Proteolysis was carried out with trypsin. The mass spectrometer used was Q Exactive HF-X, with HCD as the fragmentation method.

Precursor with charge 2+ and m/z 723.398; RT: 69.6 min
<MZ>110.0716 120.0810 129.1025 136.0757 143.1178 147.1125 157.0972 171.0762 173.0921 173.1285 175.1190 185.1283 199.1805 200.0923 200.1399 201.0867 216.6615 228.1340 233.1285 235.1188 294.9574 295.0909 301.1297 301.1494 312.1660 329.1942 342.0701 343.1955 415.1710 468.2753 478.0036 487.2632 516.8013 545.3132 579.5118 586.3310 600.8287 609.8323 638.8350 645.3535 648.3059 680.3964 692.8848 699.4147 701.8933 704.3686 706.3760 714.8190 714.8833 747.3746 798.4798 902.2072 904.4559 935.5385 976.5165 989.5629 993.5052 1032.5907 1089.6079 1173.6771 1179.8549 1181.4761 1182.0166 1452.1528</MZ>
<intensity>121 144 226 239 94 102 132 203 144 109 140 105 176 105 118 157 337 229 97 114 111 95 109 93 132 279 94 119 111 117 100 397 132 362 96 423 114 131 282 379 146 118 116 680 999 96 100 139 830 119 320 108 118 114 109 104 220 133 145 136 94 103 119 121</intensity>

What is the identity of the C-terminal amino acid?
The residue is arginine (R).

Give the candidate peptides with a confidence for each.
[+43.0058]-LAEGPHVIVGTPGR [85%]

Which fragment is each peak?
{"110.0716": "immonium H", "129.1025": "a1", "157.0972": "b1", "173.0921": "int(AE-CO)", "175.1190": "y1", "200.1399": "a2", "201.0867": "int(AE)", "228.1340": "b2", "235.1188": "int(PH)", "312.1660": "y3-NH3", "329.1942": "y3", "468.2753": "y9^2+", "487.2632": "y5", "516.8013": "y10^2+", "545.3132": "y11^2+", "586.3310": "y6", "600.8287": "y12-H2O^2+", "609.8323": "y12^2+", "645.3535": "y13^2+", "648.3059": "b6", "699.4147": "y7", "714.8833": "precursor-NH3^2+", "747.3746": "b7", "798.4798": "y8", "935.5385": "y9", "1032.5907": "y10", "1089.6079": "y11"}

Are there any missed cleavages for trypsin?
None were missed.

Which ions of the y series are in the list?
y1, y3, y5, y6, y7, y8, y9, y10, y11, y12 and y13.

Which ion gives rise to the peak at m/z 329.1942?
m/z 329.1942, ion y3, the last 3 residues (PGR), charge 1+.